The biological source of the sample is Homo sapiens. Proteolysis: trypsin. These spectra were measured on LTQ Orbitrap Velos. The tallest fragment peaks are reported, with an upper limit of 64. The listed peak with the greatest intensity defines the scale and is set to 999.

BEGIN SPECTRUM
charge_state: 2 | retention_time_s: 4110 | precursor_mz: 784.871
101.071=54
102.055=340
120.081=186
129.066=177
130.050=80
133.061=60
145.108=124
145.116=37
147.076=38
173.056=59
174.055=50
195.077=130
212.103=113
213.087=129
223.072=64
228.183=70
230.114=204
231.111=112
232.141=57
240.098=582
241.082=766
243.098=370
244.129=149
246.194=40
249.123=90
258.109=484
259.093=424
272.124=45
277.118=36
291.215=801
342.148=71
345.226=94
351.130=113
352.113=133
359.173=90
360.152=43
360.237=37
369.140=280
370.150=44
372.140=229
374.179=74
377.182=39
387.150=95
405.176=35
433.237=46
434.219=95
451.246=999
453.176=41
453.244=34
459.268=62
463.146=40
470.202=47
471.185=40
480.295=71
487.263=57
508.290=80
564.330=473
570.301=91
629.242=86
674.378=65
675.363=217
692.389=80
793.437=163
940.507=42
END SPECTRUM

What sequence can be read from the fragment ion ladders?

Precursor m/z 784.871 at 2+ works out to 1567.727 Da neutral mass.

The y series goes from the C-terminus, and its starting value is water plus a proton (19.018):
y1 291.215: +272.197 = K(+144.10)
y2 451.246: +160.031 = C(+57.02)
y3 564.330: +113.084 = L/I
y4 692.389: +128.059 = Q
y5 793.437: +101.048 = T
y6 940.507: +147.070 = F
What remains between the final y ion and the whole peptide (MH+)? 628.23 = a gap, not read here

Reading from the N-terminal end, the b series starts at a proton (1.007):
b2 243.098: +242.091 = perhaps N + Q (order unknown)
b3 372.140: +129.042 = E
b5 629.242: +257.102 = perhaps A + W, or C(+57.02) + P, or E + Q (order unknown)

What the steps support is <gap 242.091>E<gap 257.102>FTQLC[+57.0215]K[+144.1021]; they leave the rest open. L = Leu or Ile.

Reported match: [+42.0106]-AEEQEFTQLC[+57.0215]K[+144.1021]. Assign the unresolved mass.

242.091 Da is [+42.0106]-AE, whose residues add up to 242.090.
257.102 Da is QE, whose residues add up to 257.101.
Calculated mass 1567.731 Da; observed 1567.727 Da.

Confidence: 0.99
Assigned peaks: 101.071 Imm-Q, 102.055 Imm-E, 120.081 Imm-F, 243.098 b2, 291.215 y1, 359.173 FTQ-H2O internal, 369.140 EEQ-H2O internal, 372.140 b3, 377.182 FTQ internal, 387.150 EEQ internal, 405.176 QEF internal, 433.237 y2-H2O, 434.219 y2-NH3, 451.246 y2, 564.330 y3, 629.242 b5, 674.378 y4-H2O, 675.363 y4-NH3, 692.389 y4, 793.437 y5, 940.507 y6